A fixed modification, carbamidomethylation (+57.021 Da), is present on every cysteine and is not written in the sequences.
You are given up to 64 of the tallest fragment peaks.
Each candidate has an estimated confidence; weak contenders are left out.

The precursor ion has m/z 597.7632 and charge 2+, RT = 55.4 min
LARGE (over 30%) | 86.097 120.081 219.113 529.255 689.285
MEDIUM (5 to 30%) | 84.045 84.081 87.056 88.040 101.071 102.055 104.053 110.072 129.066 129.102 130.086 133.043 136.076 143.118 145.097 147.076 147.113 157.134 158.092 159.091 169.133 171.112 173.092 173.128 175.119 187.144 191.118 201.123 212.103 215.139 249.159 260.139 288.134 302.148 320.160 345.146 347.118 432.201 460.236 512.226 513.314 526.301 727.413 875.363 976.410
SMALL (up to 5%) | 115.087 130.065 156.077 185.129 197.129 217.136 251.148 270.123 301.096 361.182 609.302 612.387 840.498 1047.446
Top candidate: FATWCPPCR
Assignment confidence: 0.99
Runners-up: none found
Elemental formula: C53H75N15O13S2
Theoretical neutral mass: 1193.5110 Da
Mass error: +0.7 ppm
Bond coverage: 7 of 8
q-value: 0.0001
Order not fixed by the main ion series: P7-C8
Matched peaks: 120.081 is imm. F, 133.043 is imm. C(cam), 145.097 is int AT-CO, 158.092 is y1-NH3, 159.091 is imm. W, 173.092 is int AT, 175.119 is y1, 191.118 is a2, 219.113 is b2, 260.139 is int TW-CO, 270.123 is int TW-H2O, 288.134 is int TW, 302.148 is b3-H2O, 320.160 is b3, 345.146 is y5 2+, 347.118 is int WC, 432.201 is y3, 512.226 is y4-NH3, 529.255 is y4, 689.285 is y5, 875.363 is y6, 976.410 is y7, 1047.446 is y8

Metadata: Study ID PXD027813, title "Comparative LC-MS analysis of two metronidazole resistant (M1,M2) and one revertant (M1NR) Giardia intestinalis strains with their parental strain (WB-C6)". Taxonomy: Giardia lamblia ATCC 50803. Proteolysis: trypsin. The fragmentation method was HCD, and the measurements were made on Q Exactive Plus.